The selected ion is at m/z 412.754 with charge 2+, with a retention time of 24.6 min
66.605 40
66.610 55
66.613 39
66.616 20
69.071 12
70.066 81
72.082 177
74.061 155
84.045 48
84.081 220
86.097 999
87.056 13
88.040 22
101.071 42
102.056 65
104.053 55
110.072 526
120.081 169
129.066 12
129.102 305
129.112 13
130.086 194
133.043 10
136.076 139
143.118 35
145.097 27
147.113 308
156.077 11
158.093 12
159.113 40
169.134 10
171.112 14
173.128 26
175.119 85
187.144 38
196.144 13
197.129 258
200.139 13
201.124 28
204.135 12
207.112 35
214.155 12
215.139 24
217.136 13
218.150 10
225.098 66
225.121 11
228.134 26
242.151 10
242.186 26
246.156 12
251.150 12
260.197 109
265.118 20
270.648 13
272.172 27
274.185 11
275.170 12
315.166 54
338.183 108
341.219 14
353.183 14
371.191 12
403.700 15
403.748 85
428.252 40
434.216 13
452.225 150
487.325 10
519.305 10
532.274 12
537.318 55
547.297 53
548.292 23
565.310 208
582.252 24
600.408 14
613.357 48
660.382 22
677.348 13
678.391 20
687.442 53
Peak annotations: imm. K-NH3 = 84.081, imm. L/I = 86.097, imm. N = 87.056, imm. H = 110.072, y1-H2O = 129.102, y1-NH3 = 130.086, y1 = 147.113, SI-CO internal = 173.128, IN-CO internal = 200.139, SI internal = 201.124, b2 = 225.098, IN internal = 228.134, y2-H2O = 242.186, y2 = 260.197, SIN internal = 315.166, b3 = 338.183, INI internal = 341.219, precursor-H2O++ = 403.748, SINI internal = 428.252, b4-H2O = 434.216, b4 = 452.225, y4 = 487.325, a5 = 537.318, b5-H2O = 547.297, b5 = 565.310, y5 = 600.408, b6-H2O = 660.382, b6 = 678.391, y6 = 687.442
Leading candidate: HSINILK
Assignment confidence: near certain, 99%
Chemical formula: C37H65N11O10; Theoretical neutral mass: 823.4916 Da; Share of listed intensity explained: 64%; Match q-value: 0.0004; Neutral mass: 823.493 Da

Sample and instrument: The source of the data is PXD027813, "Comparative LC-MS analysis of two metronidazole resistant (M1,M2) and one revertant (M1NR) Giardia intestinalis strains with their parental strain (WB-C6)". Sample source (organism): Giardia lamblia ATCC 50803. Recorded for this sample: material: trophozoite cells; medium: TYI-S-33; strain: WB-C6; genotype: parental, metronidazole sensitive. Cleaved with trypsin. Which instrument and fragmentation? Q Exactive Plus and HCD.